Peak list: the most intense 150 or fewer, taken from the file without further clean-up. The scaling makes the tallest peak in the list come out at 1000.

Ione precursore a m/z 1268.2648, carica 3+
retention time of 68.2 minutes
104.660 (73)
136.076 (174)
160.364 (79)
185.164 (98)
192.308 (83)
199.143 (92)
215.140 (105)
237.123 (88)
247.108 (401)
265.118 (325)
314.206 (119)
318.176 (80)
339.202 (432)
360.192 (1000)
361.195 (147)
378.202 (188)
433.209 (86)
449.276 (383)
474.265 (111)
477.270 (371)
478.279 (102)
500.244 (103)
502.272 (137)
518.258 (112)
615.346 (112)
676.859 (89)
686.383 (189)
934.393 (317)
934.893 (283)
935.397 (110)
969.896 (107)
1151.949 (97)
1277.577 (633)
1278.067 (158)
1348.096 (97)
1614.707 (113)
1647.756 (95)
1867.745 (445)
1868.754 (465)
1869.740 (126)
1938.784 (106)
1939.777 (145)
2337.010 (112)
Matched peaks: 318.176 is y3 +NGK, 433.209 is y4 +D, 1867.745 is y16, 934.393 is y16^2, 1938.784 is y17 +A, 969.896 is y17^2, 1348.096 is y24^2, 265.118 is b2 +YT, 378.202 is b3 +I, 477.270 is b4 +V, 247.108 is b2-18, 360.192 is b3-18, 237.123 is a2, 449.276 is a4, 199.143 is internal-VV, 215.140 is internal-TI, 314.206 is internal-TIV, 339.202 is internal-PLQ, 615.346 is internal-PLQYL, 686.383 is internal-PLQYLA, 136.076 is immonium Y, 361.195 is b3-18 13C, 934.893 is y16^2 13C, 935.397 is y16^2 13C2, 1868.754 is y16 13C, 1939.777 is y17 13C
Possible sequences: {"YTIVVSATASDAAPLQYLAPYSGC[Carbamidomethyl]SMGEYFRDNGK": "possible, 60%", "anything else": "possible, 40%"}
Precursor neutral mass: 3801.773 Da

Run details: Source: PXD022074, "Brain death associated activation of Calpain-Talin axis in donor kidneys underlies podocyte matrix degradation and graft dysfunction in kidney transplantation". The sample comes from Homo sapiens. Experimental condition: run type: fraction series; material: kidney cortex biopsy, pooled; fraction: gel slice 13. Digestion protease: trypsin. Spectra were acquired on Q Exactive HF.